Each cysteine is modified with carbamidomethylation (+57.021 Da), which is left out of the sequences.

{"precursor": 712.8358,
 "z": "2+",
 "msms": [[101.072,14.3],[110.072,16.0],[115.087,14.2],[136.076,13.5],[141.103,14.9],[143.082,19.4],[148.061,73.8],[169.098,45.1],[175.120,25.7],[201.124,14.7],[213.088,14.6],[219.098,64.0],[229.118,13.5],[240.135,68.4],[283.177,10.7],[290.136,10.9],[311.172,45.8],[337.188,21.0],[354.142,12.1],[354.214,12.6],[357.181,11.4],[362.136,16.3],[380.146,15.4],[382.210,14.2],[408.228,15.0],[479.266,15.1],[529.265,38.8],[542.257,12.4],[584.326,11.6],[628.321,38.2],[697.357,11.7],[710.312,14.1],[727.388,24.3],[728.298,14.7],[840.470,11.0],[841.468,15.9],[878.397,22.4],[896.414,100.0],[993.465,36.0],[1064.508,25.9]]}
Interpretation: VEQGGAGEPAPAAAAE (prob. 99%)
Modified residues: none
Chemical formula: C59H93N17O24
Matched intensity: 74%
Cleavages seen: 10 of 15
From protein: Large ribosomal subunit protein uL10 (rplJ, A0ABY3Z5P5)
Residues: 168-183
Species: Streptomyces rimosus
Measured neutral mass: 1423.657 Da
Order not shown by the fragments: V1-E2, G4-A6, G7-E8, P9-A10
Peak identities: {"imm(Q)": 101.072, "AA-CO internal": 115.087, "PA-CO internal": 141.103, "AA internal": 143.082, "y1": 148.061, "PA internal": 169.098, "a2": 201.124, "y2": 219.098, "b2": 229.118, "APA internal": 240.135, "y3": 290.136, "APAA internal": 311.172, "PAPA internal": 337.188, "b3": 357.181, "PAAAA internal": 382.210, "PAPAA internal": 408.228, "PAPAAA internal": 479.266, "y6": 529.265, "b6": 542.257, "y8": 697.357, "b8-H2O": 710.312, "b10-H2O": 878.397, "b10": 896.414, "b11": 993.465, "b12": 1064.508}

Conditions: Sample species: Streptomyces rimosus subsp. rimosus. Sample details: material: cells. Protease: trypsin. Mass spectrometer: Q Exactive HF. The peak lists were processed by MaxQuant, which moves fragments of known charge to their 1+ m/z.